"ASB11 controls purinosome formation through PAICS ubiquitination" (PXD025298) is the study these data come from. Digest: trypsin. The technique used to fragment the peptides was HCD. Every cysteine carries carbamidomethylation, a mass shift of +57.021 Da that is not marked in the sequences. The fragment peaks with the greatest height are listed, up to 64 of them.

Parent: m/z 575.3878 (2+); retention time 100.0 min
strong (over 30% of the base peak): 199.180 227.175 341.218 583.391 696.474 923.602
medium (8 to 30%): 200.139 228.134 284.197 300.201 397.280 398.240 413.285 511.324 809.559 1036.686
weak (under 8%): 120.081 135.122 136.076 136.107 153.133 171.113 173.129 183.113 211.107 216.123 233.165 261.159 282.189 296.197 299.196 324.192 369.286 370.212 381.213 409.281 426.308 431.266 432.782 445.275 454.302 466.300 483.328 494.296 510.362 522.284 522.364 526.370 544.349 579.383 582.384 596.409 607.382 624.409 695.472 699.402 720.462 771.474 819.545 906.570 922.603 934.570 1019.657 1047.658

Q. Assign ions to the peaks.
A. {"y1 +K[+6.0201]": 153.133, "y2 +F": 300.201, "y3 +I": 413.285, "y4 +L": 526.370, "y5 +G": 583.391, "y6 +L": 696.474, "y7 +I": 809.559, "y8 +N": 923.602, "y9 +L": 1036.686, "b2 +LL": 227.175, "b3 +N": 341.218, "b4 +I": 454.302, "b6 +LG": 624.409, "y1-H2O": 135.122, "y1-NH3": 136.107, "y2-H2O": 282.189, "y8-NH3": 906.570, "y9-NH3": 1019.657, "b3-NH3": 324.192, "b6-NH3": 607.382, "b7-NH3": 720.462, "a2": 199.180, "a4": 426.308, "a6": 596.409, "int LG": 171.113, "int LN-CO": 200.139, "int LN": 228.134, "int IF-CO": 233.165, "int IF": 261.159, "int ILG": 284.197, "int ILGL": 397.280, "int NILG": 398.240, "int GLIF": 431.266, "immonium F": 120.081}

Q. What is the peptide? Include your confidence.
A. LLNILGLIFK[+6.0201] (prob. 0.99)